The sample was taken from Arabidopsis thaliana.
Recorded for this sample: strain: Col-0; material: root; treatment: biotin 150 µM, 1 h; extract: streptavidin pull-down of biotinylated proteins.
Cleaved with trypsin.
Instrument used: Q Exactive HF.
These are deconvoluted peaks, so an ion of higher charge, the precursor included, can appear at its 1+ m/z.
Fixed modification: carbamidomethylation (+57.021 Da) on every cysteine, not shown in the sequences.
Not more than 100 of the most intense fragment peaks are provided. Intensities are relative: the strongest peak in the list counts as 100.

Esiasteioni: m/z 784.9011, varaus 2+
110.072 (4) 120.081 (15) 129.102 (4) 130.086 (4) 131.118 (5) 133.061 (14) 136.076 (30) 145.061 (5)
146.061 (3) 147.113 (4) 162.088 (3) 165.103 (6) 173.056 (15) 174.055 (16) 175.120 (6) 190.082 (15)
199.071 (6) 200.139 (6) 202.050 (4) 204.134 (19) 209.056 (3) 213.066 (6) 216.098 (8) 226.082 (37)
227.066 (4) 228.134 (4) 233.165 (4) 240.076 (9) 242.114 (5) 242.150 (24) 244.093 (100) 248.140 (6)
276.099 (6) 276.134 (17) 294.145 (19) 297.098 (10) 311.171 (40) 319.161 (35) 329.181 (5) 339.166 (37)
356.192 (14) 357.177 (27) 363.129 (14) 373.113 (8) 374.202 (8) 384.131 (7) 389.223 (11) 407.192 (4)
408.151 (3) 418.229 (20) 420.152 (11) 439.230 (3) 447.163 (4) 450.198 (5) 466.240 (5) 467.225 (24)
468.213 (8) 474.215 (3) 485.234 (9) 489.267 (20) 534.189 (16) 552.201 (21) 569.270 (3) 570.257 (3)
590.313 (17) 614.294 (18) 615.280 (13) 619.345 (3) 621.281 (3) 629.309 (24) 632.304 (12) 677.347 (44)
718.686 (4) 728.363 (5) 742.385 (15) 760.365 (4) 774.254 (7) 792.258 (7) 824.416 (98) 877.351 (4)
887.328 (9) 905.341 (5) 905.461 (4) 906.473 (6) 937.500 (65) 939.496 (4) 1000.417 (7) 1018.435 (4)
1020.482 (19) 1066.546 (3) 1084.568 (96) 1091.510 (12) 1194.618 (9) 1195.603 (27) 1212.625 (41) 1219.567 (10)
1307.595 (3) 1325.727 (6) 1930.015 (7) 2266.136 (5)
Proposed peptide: ENIQFIFSTAVDGK (confident)
Modified residues: none
Molecular formula: C71H109N17O23
Share of listed intensity explained: 64%
Bonds covered: 12 of 13
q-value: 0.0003
Observed mass: 1567.788 Da
Residues the ladder does not order: E1-N2
Labelled peaks:
120.08,imm. F
129.10,y1-H2O
130.09,y1-NH3
145.06,internal DG-CO
147.11,y1
173.06,internal DG
200.14,internal NI-CO
204.13,y2
216.10,a2
226.08,b2-H2O
227.07,b2-NH3
228.13,internal NI
242.15,internal IQ
244.09,b2
248.14,internal QF-CO
276.13,internal QF
319.16,y3
329.18,a3
339.17,b3-H2O
356.19,internal NIQ
357.18,b3
407.19,internal FSTA
418.23,y4
467.23,b4-H2O
468.21,b4-NH3
485.23,b4
489.27,y5
590.31,y6
614.29,b5-H2O
615.28,b5-NH3
632.30,b5
677.35,y7
728.36,b6-NH3
824.42,y8
937.50,y9
1084.57,y10
1194.62,y11-H2O
1195.60,y11-NH3
1212.63,y11